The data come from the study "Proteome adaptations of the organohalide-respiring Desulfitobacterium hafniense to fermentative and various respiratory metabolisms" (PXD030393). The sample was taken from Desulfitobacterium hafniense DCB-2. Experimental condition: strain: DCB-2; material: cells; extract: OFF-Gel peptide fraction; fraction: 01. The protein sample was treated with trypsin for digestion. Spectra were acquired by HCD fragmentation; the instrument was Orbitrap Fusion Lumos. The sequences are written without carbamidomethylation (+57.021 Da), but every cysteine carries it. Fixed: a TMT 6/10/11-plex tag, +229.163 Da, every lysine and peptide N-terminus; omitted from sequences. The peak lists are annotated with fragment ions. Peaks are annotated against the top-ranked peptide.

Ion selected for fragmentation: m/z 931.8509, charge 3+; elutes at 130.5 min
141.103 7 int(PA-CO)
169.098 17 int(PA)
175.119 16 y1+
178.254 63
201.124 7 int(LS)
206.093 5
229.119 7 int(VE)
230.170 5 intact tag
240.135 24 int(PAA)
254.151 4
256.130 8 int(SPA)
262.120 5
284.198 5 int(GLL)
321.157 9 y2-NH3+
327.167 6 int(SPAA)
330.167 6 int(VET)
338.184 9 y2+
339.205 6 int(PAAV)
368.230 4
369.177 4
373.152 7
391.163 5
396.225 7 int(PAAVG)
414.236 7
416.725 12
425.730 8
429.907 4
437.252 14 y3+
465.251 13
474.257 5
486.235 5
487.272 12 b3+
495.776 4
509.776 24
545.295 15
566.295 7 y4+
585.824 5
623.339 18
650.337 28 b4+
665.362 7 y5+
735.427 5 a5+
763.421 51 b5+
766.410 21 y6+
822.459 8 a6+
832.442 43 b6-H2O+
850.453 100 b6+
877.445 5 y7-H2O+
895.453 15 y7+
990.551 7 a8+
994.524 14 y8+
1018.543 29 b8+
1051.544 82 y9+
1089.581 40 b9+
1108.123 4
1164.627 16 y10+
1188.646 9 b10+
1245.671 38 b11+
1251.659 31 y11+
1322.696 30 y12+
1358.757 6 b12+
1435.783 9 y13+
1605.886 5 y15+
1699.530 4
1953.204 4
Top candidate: AGEYLSPAAVGLLASLGVETVEVYR
Certainty: near certain
Monoisotopic mass: 2792.5163 Da; Precursor error: +5.2 ppm; Backbone bonds with an ion: 21 of 24; Observed mass: 2792.531 Da; Residues the ladder does not order: A1-E3, P7-A8